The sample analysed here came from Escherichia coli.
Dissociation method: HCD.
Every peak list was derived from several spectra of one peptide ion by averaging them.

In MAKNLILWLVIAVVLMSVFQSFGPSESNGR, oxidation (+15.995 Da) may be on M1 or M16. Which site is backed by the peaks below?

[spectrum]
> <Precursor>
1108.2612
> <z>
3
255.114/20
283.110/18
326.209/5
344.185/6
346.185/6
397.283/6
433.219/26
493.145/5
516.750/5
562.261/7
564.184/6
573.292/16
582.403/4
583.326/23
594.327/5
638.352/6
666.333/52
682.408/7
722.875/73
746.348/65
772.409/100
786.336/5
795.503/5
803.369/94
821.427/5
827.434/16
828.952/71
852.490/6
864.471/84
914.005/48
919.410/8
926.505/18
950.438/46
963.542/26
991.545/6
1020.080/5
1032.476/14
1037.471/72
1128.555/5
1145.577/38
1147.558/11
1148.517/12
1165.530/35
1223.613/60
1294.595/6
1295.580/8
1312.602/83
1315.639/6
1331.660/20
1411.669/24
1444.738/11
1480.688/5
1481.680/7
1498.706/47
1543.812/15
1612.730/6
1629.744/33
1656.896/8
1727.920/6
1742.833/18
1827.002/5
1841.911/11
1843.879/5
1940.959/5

The site is M1, and the peptide is written M[+15.9949]AKNLILWLVIAVVLMSVFQSFGPSESNGR. Fits M1, not M16: y15+ at 1629.744, y16+ at 1742.833 and y17+ at 1841.911.

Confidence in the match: fairly confident, 95%
Next best: MAKNLILW[+15.9949]LVIAVVLMSVFQSFGPSESNGR, doubtful, 5%
Labelled peaks, assuming the first: 346.185 -> y3+, 433.219 -> y4+, 562.261 -> y5+, 746.348 -> y7+, 803.369 -> y8+, 950.438 -> y9+, 1037.471 -> y10+, 1165.530 -> y11+, 1312.602 -> y12+, 1411.669 -> y13+, 1498.706 -> y14+, 1629.744 -> y15+, 1742.833 -> y16+, 1841.911 -> y17+, 1940.959 -> y18+, 786.336 -> y8-NH3+, 1294.595 -> y12-H2O+, 1295.580 -> y12-NH3+, 1480.688 -> y14-H2O+, 1481.680 -> y14-NH3+, 1612.730 -> y15-NH3+, 397.283 -> int LVIA